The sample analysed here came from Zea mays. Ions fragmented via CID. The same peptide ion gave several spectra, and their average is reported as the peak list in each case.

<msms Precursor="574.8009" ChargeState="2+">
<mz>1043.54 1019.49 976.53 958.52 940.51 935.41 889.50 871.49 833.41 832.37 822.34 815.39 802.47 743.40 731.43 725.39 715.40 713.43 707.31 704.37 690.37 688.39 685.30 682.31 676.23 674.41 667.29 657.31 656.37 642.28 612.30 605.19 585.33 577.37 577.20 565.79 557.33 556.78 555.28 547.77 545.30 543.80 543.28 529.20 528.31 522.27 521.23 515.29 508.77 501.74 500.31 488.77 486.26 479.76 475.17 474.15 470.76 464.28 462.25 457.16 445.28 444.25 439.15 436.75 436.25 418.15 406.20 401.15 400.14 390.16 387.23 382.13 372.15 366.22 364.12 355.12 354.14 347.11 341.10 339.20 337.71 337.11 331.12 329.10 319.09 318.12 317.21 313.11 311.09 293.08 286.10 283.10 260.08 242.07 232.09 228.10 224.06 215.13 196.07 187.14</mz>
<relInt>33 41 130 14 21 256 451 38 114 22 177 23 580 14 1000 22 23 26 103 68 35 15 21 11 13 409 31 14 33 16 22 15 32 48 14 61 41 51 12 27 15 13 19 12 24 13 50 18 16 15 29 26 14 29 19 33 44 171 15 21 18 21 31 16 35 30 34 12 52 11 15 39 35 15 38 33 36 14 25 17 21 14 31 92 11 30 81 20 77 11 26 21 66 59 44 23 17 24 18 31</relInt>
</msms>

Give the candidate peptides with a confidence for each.
DGSSAGPLFGLK, secure, 99%

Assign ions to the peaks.
* 232.09 = a3+
* 242.07 = b3-H2O+
* 260.08 = b3+
* 317.21 = y3+
* 329.10 = b4-H2O+
* 337.71 = y6++
* 339.20 = int. AGPL
* 347.11 = b4+
* 366.22 = y7++
* 390.16 = a5+
* 400.14 = b5-H2O+
* 401.15 = b5-H2O+ isotope
* 418.15 = b5+
* 436.25 = y9-H2O++
* 436.75 = y9-NH3++
* 457.16 = b6-H2O+
* 464.28 = y4+
* 475.17 = b6+
* 479.76 = y10-H2O++
* 488.77 = y10++
* 508.77 = y11-NH3++
* 528.31 = int. PLFGL
* 565.79 = precursor-H2O++
* 577.37 = y5+
* 657.31 = a8+
* 667.29 = b8-H2O+
* 674.41 = y6+
* 685.30 = b8+
* 731.43 = y7+
* 802.47 = y8+
* 832.37 = b9+
* 871.49 = y9-H2O+
* 889.50 = y9+
* 958.52 = y10-H2O+
* 976.53 = y10+